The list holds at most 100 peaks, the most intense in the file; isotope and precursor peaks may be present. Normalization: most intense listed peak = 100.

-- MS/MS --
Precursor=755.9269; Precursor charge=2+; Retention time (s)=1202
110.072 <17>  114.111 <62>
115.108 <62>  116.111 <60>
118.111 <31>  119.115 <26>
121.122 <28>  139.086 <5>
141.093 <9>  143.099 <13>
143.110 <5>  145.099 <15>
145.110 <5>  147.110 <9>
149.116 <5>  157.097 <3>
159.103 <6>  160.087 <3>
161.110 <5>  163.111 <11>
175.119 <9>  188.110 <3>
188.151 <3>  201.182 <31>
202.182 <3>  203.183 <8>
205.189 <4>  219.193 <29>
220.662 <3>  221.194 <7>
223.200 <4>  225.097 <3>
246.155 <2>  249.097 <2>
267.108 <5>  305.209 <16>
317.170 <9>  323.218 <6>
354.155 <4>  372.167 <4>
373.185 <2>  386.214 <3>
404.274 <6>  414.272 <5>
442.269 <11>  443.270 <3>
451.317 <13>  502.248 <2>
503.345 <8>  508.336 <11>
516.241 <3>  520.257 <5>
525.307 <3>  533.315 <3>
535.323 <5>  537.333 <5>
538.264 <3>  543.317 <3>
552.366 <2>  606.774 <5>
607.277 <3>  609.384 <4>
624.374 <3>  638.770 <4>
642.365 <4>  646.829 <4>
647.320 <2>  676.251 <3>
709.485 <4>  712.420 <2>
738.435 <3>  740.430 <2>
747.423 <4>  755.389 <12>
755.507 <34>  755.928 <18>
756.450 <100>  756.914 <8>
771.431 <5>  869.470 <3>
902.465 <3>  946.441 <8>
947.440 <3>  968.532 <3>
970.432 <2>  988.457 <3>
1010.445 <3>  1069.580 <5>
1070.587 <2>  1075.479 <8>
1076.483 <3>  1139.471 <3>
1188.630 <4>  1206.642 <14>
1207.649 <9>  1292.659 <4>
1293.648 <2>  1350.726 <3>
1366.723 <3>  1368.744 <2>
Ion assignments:
- y1 +K[+304.2054], 451.317
- y2 +T, 552.366
- y3 +G, 609.384
- y4 +M, 740.430
- y5 +E, 869.470
- y6 +V, 968.532
- y7 +T, 1069.580
- b1 +[+304.2054]-H, 442.269
- b2 +T, 543.317
- b4 +VE, 771.431
- b4²⁺, 386.214
- b5 +M, 902.465
- b2-H2O, 525.307
- b3-H2O, 624.374
- a1, 414.272
- p-NH3²⁺, 747.423
- p²⁺, 755.928
- immonium H, 110.072
- whole tag, 305.209
- reporter, 114.111
- reporter, 115.108
- reporter, 116.111
- reporter, 118.111
- reporter, 119.115
- reporter, 121.122
- b1 13C, 443.270
- y7 13C, 1070.587
Best match: [+304.2054]-HTVEMGTK[+304.2054] (99%)
PTMs: an iTRAQ 8-plex tag on the N-terminus and an iTRAQ 8-plex tag on K8
Chemical formula: C51[13C]14H111N17[15N]2O19S
Cleavages seen: 7 of 7
Neutral mass: 1509.839 Da

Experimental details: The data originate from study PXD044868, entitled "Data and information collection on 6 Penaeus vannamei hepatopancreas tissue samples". Sample source (organism): Penaeus vannamei. Proteolysis: trypsin. Which instrument? Q Exactive HF.